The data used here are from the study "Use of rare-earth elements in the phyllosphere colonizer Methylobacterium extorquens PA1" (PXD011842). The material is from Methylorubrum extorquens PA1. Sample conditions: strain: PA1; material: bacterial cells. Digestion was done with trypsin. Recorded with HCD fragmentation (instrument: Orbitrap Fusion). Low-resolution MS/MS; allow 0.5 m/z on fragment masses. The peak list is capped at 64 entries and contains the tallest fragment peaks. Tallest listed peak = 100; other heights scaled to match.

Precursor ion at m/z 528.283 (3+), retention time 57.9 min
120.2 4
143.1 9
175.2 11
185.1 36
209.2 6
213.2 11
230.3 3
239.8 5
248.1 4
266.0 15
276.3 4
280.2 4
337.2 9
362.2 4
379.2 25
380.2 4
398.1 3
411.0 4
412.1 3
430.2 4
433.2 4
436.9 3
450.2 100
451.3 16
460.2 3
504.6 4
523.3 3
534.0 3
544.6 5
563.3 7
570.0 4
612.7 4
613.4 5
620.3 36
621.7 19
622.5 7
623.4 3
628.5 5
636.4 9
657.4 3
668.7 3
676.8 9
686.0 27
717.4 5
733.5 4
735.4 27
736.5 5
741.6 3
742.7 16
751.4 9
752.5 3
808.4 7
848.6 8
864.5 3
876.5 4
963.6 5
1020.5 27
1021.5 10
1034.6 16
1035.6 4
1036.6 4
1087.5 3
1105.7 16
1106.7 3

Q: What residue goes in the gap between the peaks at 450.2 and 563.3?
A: The observed gap, 113.1, agrees with the residue mass of leucine or isoleucine (L/I), 113.1.

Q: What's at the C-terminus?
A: It is arginine (R).

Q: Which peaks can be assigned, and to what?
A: {"y1": 175.2, "y3": 379.2, "y4": 450.2, "y5": 563.3, "y6": 620.3, "y10": 1034.6, "y11": 1105.7, "y12²⁺": 621.7, "y13²⁺": 657.4, "y14²⁺": 686.0, "y15²⁺": 742.7, "b2": 213.2, "b10": 963.6, "b11": 1020.5, "y3-NH3": 362.2, "y14-H2O²⁺": 676.8, "a2": 185.1, "y7 or b8": 735.4, "y8 or b9": 848.6, "immonium F": 120.2, "y3 13C": 380.2, "y4 13C": 451.3, "b11 13C": 1021.5, "y10 13C": 1035.6, "y11 13C": 1106.7}

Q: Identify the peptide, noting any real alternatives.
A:
* VLGAHAGELDGIAGFR [0.99]

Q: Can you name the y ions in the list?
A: y1, y3, y4, y5, y6, y10, y11, y12, y13, y14 and y15.

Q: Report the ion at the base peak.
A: The m/z 450.2 peak is y4, meaning the last 4 residues (AGFR), charge 1+.

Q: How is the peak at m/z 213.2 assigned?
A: The ion at m/z 213.2 is b2, corresponding to the first 2 residues (VL), charge 1+.

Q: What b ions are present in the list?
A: b2, b10 and b11.